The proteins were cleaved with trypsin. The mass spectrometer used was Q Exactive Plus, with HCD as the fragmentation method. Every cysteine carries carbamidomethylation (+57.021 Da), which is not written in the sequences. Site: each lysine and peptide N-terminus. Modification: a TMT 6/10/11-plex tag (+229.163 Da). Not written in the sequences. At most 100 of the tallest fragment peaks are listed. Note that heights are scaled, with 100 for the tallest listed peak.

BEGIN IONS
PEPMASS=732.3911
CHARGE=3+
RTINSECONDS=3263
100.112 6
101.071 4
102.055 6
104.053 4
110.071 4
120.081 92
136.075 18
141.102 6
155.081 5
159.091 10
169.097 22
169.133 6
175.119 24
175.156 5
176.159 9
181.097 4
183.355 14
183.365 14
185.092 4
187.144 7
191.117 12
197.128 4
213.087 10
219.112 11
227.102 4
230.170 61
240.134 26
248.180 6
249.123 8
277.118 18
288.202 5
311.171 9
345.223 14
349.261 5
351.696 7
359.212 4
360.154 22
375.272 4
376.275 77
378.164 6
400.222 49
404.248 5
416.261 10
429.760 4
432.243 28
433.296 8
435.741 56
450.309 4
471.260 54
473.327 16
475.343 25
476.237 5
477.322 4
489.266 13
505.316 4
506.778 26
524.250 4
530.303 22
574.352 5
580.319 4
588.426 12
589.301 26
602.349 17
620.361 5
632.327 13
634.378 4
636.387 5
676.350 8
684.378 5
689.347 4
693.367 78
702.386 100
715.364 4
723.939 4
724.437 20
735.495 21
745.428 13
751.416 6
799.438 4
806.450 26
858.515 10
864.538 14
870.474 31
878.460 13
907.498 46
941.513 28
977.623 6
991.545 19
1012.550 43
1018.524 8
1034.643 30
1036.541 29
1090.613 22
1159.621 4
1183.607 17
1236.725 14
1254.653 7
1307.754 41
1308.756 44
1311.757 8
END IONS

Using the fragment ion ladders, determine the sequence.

The uncharged mass of the precursor at m/z 732.3911 (3+) is 2194.151 Da.

y ladder from the C-terminus, baseline water + proton = 19.018:
y1 175.119: +156.101 = R
y2 288.202: +113.083 = L/I
y3 345.223: +57.021 = G
y4 416.261: +71.038 = A
y5 530.303: +114.042 = N
y6 693.367: +163.064 = Y
y7 806.450: +113.083 = L/I
y8 907.498: +101.048 = T
y9 1036.541: +129.043 = E
y10 1183.607: +147.066 = F
y11 1254.653: +71.046 = A
From the end of the y ladder to the whole peptide (MH+): 940.51 = residues not identified by this step

b series from the N-terminal end, starting value H+ (1.007):
b1 359.212: +358.205 = E with the terminal +229.16
b3 589.301: +230.089 = a mass that would fit E + T, or M + V
b4 702.386: +113.085 = L/I
b5 799.438: +97.052 = P
b6 870.474: +71.036 = A
b7 941.513: +71.039 = A
b8 1012.550: +71.037 = A
b9 1159.621: +147.071 = F

Partial sequence: E<gap 230.089>LPAAAFETLYNAGLR. Any L could be I.

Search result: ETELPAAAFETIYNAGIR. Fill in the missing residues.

230.089 Da is TE, whose residues add up to 230.090.
The whole peptide comes to 2194.147 Da, against 2194.151 measured.

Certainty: 0.99
Marked peaks: imm(E) 102.055, imm(F) 120.081, imm(Y) 136.075, y1 175.119, tag ion 230.170, internal PAA 240.134, y2 288.202, internal PAAA 311.171, y3 345.223, b1 359.212, internal FET-H2O 360.154, internal FET 378.164, y4 416.261, y5 530.303, b3 589.301, b4-H2O 684.378, y6 693.367, b4 702.386, b5 799.438, y7 806.450, b6 870.474, y8 907.498, b7 941.513, b8 1012.550, y9-H2O 1018.524, y9 1036.541, b9 1159.621, y10 1183.607, y11 1254.653